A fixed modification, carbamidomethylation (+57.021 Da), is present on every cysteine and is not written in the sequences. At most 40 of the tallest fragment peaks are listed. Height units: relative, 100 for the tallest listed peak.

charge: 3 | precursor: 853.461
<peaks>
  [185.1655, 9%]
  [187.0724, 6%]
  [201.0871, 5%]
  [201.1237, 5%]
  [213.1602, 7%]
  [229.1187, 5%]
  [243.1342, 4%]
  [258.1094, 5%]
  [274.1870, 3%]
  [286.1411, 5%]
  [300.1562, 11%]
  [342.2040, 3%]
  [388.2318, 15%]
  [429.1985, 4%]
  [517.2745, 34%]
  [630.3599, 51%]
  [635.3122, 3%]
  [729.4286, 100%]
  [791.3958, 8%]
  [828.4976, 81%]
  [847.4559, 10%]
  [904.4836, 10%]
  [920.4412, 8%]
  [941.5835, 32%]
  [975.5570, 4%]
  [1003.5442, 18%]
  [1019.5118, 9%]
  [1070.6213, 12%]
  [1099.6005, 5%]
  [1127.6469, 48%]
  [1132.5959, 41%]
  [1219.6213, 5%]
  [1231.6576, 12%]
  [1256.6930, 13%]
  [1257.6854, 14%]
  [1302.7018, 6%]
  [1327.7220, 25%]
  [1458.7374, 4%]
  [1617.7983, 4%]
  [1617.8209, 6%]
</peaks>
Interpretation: LVKDYLDGVEVAEGELVVLENVR (confidence 99%)
Formula: C114H188N28O38 | Theoretical neutral mass: 2557.3639 Da | Backbone bonds with an ion: 16 of 22 | Precursor neutral mass: 2557.361 Da
Matched peaks:
<peaks>
  [185.1655, 9%] <a2+>
  [187.0724, 6%] <internal EG>
  [201.0871, 5%] <internal AE>
  [201.1237, 5%] <internal LD-CO>
  [213.1602, 7%] <b2+>
  [229.1187, 5%] <internal LD>
  [243.1342, 4%] <internal EL>
  [258.1094, 5%] <internal AEG>
  [274.1870, 3%] <y2+>
  [286.1411, 5%] <internal LDG>
  [300.1562, 11%] <internal EVA>
  [342.2040, 3%] <internal ELV>
  [388.2318, 15%] <y3+>
  [429.1985, 4%] <internal EVAE>
  [517.2745, 34%] <y4+>
  [630.3599, 51%] <y5+>
  [635.3122, 3%] <?>
  [729.4286, 100%] <y6+>
  [791.3958, 8%] <?>
  [828.4976, 81%] <y7+>
  [847.4559, 10%] <b7+>
  [904.4836, 10%] <b8+>
  [920.4412, 8%] <?>
  [941.5835, 32%] <y8+>
  [975.5570, 4%] <a9+>
  [1003.5442, 18%] <b9+>
  [1019.5118, 9%] <?>
  [1070.6213, 12%] <y9+>
  [1099.6005, 5%] <?>
  [1127.6469, 48%] <y10+>
  [1132.5959, 41%] <b10+>
  [1219.6213, 5%] <?>
  [1231.6576, 12%] <b11+>
  [1256.6930, 13%] <y11+>
  [1257.6854, 14%] <y11+ isotope>
  [1302.7018, 6%] <b12+>
  [1327.7220, 25%] <y12+>
  [1458.7374, 4%] <?>
  [1617.7983, 4%] <b15+>
  [1617.8209, 6%] <?>
</peaks>

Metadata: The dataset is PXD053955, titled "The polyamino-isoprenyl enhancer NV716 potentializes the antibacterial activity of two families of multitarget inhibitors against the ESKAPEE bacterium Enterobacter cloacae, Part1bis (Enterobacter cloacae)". Biological source: Enterobacter cloacae. Recorded for this sample: strain: ATCC 23355; material: cell lysate; extract: streptavidin enrichment of click-labelled proteins. Proteolytic enzyme: trypsin. MS instrument: Q Exactive Plus. Multiply charged fragments may be listed at their singly charged m/z, since the data were charge-deconvoluted.